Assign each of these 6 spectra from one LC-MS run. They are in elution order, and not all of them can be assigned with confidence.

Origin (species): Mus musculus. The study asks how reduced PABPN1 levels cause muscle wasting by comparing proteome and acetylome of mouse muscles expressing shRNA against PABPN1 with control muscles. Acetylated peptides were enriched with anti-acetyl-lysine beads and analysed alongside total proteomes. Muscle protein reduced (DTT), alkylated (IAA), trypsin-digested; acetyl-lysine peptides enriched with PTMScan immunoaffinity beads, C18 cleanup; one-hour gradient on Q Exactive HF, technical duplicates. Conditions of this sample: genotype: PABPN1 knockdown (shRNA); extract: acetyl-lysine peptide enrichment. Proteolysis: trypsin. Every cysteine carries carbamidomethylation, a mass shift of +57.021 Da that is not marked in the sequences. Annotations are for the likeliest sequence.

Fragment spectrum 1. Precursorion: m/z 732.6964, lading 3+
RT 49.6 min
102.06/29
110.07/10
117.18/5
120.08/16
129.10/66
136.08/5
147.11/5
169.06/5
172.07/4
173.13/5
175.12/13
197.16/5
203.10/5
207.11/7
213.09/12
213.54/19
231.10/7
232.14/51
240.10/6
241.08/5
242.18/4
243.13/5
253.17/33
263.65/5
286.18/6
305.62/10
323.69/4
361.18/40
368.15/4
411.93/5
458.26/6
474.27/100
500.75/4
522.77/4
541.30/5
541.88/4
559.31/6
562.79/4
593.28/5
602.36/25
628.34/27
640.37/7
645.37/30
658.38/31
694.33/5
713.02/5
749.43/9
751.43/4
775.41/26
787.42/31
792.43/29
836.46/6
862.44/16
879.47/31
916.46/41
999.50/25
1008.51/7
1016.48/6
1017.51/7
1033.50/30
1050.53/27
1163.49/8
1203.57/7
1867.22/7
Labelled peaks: y1 (175.12) | y2 (232.14) | y3 (361.18) | y4 (474.27) | y5 (645.37) | y6 (792.43) | y7 (879.47) | y9 (1050.53) | b2 (242.18) | b4 (458.26) | b5 (559.31) | b6 (658.38) | b7 (787.42) | b8 (916.46) | b9 (1017.51) | b11 (1203.57) | y5-NH3 (628.34) | y6-NH3 (775.41) | y7-NH3 (862.44) | y9-NH3 (1033.50) | b5-H2O (541.30) | b6-H2O (640.37) | b9-H2O (999.50) | b11-H2O^2 (593.28) | int(GN) (172.07) | int(ET-CO) (203.10) | int(ET-H2O) (213.09) | int(ET) (231.10) | int(LE) (243.13) | immonium E (102.06) | immonium F (120.08)
Proposed peptide: KLSETVEETEGNSFK(carb)LEGR (90%)
Calculated monoisotopic mass: 2195.0706 Da
Order not fixed by the main ion series: K1-L2, S3-E4

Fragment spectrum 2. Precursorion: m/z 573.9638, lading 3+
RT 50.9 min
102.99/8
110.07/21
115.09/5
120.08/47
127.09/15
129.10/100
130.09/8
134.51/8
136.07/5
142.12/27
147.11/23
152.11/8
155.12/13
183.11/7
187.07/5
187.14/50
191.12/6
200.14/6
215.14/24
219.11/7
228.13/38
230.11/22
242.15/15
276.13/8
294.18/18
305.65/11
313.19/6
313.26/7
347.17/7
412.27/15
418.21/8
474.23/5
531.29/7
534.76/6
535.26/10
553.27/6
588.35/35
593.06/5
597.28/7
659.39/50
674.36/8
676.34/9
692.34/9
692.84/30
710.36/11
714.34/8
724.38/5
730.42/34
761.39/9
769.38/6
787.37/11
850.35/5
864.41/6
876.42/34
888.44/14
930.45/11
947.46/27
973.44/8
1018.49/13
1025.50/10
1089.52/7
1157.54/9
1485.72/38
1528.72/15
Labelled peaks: y1 (147.11) | y3 (412.27) | y5 (674.36) | y6 (761.39) | y7 (876.42) | y8 (947.46) | y8^2 (474.23) | y9 (1018.49) | y10 (1089.52) | b2 (242.15) | y1-H2O (129.10) | y1-NH3 (130.09) | int(GAF) (276.13) | int(AIGA) (313.19) | int(GAFA) (347.17) | immonium H (110.07) | immonium F (120.08)
Proposed peptide: K(ac)AIGAFAAADSFDHKK via the M+1 peak (99%)
Calculated monoisotopic mass: 1717.8788 Da
Order not fixed by the main ion series: K1-A2, I3-F6, F12-D13, H14-K15

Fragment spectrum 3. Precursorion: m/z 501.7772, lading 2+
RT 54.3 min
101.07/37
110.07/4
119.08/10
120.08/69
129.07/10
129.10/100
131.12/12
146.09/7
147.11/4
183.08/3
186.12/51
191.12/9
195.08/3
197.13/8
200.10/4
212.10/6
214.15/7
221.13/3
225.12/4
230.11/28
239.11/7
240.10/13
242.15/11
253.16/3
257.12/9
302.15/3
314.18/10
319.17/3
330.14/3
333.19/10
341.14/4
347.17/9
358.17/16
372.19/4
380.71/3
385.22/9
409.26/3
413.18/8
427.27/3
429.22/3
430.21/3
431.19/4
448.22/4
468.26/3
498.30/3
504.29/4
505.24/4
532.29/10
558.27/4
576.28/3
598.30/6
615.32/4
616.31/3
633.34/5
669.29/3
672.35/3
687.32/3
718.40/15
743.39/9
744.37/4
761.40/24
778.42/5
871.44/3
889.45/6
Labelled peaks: y1 (147.11) | y2 (333.19) | y3 (504.29) | y5 (761.40) | y6 (889.45) | b2 (242.15) | y1-H2O (129.10) | y5-NH3 (744.37) | b2-NH3 (225.12) | a2 (214.15) | immonium Q (101.07)
Proposed peptide: LQWAK(carb)WK (40%)

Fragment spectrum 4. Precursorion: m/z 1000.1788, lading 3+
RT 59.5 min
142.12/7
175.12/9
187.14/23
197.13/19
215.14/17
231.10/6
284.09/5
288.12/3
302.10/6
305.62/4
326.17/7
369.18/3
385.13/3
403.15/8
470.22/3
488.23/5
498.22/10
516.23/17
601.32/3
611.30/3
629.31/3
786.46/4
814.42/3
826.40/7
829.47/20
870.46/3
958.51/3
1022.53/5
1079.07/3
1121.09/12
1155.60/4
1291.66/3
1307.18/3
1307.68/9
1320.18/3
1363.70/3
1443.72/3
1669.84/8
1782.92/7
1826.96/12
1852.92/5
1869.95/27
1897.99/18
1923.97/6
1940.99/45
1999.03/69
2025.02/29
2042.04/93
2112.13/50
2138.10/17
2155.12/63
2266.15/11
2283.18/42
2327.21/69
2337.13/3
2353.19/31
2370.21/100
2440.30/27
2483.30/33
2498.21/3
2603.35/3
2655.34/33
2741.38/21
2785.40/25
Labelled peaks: y1 (175.12) | y6 (829.47) | y7 (958.51) | y14 (1669.84) | y15 (1782.92) | y16 (1869.95) | y17 (1940.99) | y18 (2042.04) | y19 (2155.12) | y20 (2283.18) | y21 (2370.21) | y22 (2483.30) | y24 (2655.34) | b2 (215.14) | b5 (516.23) | b6 (629.31) | y16-NH3 (1852.92) | y17-NH3 (1923.97) | y18-NH3 (2025.02) | y19-NH3 (2138.10) | y20-NH3 (2266.15) | y21-NH3 (2353.19) | b2-H2O (197.13) | b3-H2O (326.17) | b5-H2O (498.22) | b6-H2O (611.30) | b8-H2O (826.40) | a2 (187.14) | a5 (488.23) | a6 (601.32) | int(TE) (231.10) | int(EGD-H2O) (284.09) | int(TEG) (288.12) | int(EGD) (302.10) | int(TEGD) (403.15)
Proposed peptide: ITEGDLSQLTASIRAPSGNEEPCLLK(carb)R (55%)

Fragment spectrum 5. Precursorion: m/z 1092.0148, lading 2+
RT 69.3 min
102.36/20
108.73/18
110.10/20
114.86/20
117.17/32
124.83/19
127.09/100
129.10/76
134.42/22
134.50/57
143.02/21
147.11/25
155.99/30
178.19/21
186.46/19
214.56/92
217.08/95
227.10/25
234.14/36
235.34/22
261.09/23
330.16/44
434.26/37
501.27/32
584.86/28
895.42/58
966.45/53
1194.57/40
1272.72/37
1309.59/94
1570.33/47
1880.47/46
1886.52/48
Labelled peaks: y1 (147.11) | y2 (234.14) | y4 (434.26) | y8 (895.42) | y9 (966.45) | y11 (1194.57) | y12 (1309.59) | b2 (217.08) | b3 (330.16) | y1-H2O (129.10)
Proposed peptide: SELK(ac)MEIDDLASNMETVSK via the M+1 peak (99%)
Calculated monoisotopic mass: 2181.0181 Da
Order not fixed by the main ion series: S1-E2, K4-I7, D9-L10, S12-E15, T16-V17

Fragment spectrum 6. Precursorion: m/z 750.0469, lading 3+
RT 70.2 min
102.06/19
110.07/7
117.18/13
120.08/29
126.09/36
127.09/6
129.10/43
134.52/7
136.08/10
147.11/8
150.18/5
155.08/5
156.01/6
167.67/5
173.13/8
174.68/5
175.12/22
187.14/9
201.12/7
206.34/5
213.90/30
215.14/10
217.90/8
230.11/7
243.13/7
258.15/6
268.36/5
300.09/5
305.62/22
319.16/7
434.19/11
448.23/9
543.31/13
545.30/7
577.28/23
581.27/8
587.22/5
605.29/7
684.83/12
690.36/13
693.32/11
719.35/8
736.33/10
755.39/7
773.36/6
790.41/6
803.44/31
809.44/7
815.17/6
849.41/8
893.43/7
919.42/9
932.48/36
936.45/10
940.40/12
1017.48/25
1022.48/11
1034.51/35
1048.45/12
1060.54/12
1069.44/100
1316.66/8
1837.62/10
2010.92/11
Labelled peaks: y1 (175.12) | y3 (448.23) | y4 (577.28) | y5 (690.36) | y6 (803.44) | y7 (932.48) | y8 (1060.54) | b4 (543.31) | b6 (755.39) | b8 (1017.48) | b2-NH3^2 (127.09) | immonium E (102.06) | immonium F (120.08) | immonium K(ac)-NH3 (126.09)
Proposed peptide: RLCLPDFDK(ac)QELLECIR via the M+1 peak (99%)
Calculated monoisotopic mass: 2246.1188 Da
Order not fixed by the main ion series: R1-L4, P5-D6, F7-D8, C15-I16